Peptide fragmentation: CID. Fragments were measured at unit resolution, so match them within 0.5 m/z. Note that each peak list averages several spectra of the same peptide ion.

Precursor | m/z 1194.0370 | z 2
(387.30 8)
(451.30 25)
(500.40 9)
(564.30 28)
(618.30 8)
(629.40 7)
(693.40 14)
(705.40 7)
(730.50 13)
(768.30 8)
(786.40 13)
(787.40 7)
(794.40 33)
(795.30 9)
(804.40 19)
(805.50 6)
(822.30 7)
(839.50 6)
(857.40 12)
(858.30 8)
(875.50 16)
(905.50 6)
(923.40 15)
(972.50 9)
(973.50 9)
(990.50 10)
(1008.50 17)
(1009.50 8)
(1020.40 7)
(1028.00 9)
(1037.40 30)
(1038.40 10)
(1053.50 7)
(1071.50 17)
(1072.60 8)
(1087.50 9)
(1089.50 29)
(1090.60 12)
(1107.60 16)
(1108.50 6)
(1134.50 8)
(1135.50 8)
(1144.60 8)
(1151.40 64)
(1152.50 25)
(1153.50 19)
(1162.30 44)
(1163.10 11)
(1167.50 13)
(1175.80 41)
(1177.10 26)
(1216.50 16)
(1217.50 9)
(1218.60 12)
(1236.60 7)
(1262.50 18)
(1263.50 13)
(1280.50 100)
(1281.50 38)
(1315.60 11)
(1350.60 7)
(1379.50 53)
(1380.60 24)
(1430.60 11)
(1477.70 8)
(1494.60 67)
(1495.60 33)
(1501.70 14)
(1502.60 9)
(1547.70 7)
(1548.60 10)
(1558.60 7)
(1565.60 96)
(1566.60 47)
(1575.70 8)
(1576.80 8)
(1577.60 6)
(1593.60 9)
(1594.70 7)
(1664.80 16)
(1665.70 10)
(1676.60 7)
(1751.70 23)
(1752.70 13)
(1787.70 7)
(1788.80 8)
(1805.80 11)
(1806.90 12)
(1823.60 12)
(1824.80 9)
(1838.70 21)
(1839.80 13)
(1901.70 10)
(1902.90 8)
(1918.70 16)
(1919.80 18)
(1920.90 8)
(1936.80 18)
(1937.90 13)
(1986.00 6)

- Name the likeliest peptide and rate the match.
  GTGVSFSSVADVENNETEIEM[Oxidation]R
Match confidence: very strong
Close rivals: none

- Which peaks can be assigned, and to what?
  1280.50 y10, 1565.60 y13, 1494.60 y12, 1151.40 y9, 1379.50 y11, 1566.60 y13 M+1, 1281.50 y10 M+1, 794.40 y6, 1495.60 y12 M+1, 1037.40 y8, 1089.50 b12-H2O, 564.30 y4, 1152.50 y9 M+1, 1380.60 y11 M+1, 1751.70 y15, 1838.70 y16, 804.40 b9-H2O, 1936.80 b19, 1262.50 y10-H2O, 1008.50 b11, 1664.80 y14, 1107.60 b12, 875.50 b10-H2O, 923.40 y7, 693.40 y5, 1937.90 b19 M+1, 1752.70 y15 M+1, 1839.80 y16 M+1, 1823.60 b18, 1218.60 b13-H2O, 1806.90 b18-H2O M+1, 1090.60 b12-H2O M+1, 1805.80 b18-H2O, 1665.70 y14 M+1, 1548.60 y13-NH3, 1038.40 y8 M+1, 1593.60 b16, 795.30 y6 M+1, 1028.00 y18-H2O++, 1575.70 b16-H2O, 618.30 b7-H2O, 1576.80 b16-H2O M+1, 1134.50 y9-NH3, 1009.50 b11 M+1, 1477.70 y12-NH3, 1236.60 b13, 822.30 b9, 705.40 b8-H2O, 1020.40 y8-NH3, 1350.60 b14, 1676.60 b17-H2O, 1594.70 b16 M+1, 1547.70 y13-H2O, 1108.50 b12 M+1, 805.50 b9-H2O M+1, 1986.00 y17

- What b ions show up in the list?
  b9, b11, b12, b13, b14, b16, b18 and b19.

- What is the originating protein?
  ATP-dependent 6-phosphofructokinase (pfk1, O42938), residues 897 to 918.

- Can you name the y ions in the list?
  y4, y5, y6, y7, y8, y9, y10, y11, y12, y13, y14, y15, y16 and y17.

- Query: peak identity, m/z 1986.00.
  m/z 1986.00 is labelled y17, which refers to the last 17 residues (FSSVADVENNETEIEMR), charge 1+.